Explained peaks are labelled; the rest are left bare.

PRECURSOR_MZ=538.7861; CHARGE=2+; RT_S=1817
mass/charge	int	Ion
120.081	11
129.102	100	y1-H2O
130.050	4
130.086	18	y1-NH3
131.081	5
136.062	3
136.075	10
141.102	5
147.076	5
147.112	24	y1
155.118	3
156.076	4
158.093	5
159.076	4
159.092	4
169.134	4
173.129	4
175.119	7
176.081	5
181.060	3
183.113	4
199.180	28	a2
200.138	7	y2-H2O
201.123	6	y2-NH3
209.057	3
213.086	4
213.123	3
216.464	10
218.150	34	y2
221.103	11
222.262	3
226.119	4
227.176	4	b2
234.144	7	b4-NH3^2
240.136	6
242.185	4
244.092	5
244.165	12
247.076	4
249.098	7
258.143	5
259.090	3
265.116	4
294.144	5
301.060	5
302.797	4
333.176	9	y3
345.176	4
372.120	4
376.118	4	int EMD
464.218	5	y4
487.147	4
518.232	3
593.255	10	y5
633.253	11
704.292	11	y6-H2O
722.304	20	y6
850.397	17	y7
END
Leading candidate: LLKEEMDAK - 99%
PTMs: none
Elemental formula: C46H81N11O16S
Calculated monoisotopic mass: 1075.5583 Da
Share of listed intensity explained: 59%

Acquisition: enzyme=trypsin. Spectra were acquired on Q Exactive HF.